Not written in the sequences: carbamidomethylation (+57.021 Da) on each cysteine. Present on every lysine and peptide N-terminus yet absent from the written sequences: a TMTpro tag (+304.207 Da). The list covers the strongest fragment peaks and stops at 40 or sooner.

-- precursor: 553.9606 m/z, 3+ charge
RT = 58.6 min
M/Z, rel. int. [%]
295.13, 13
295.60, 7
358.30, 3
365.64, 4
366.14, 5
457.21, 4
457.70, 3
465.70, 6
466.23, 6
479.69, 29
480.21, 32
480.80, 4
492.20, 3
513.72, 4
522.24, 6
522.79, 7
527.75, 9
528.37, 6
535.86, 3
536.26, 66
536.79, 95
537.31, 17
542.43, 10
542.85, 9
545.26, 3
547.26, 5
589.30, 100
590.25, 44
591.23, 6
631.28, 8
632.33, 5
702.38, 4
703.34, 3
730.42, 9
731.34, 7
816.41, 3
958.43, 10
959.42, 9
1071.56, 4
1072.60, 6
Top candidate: YYVNNLPSTER, probability 99%
Elemental formula: C68[13C]7H115N17[15N]2O23
Calculated mass: 1658.8589 Da
Error: +0.7 ppm
Share of listed intensity explained: 58%
Protein match: Aminopeptidase Y (Arg, Lys, Leu preference) (KY5_6276c, A0A291QII5)
Order not shown by the fragments: Y1-Y2, S8-R11
Fragment ions:
492.20	y4
589.30	y5
295.13	y5²⁺
816.41	y7
465.70	y8²⁺
631.28	b2
730.42	b3
958.43	b5
480.21	b5²⁺
1071.56	b6
536.79	b6²⁺
527.75	b6-H2O²⁺ or b6-NH3²⁺
590.25	y5 isotope

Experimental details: The sample was sourced from Streptomyces formicae. Recorded for this sample: material: whole-cell biomass; medium: SFM agar; time: 5 days growth. The proteins underwent trypsin digestion. Which instrument and fragmentation? Orbitrap Eclipse and CID. Fragment m/z values are accurate only to about 0.5.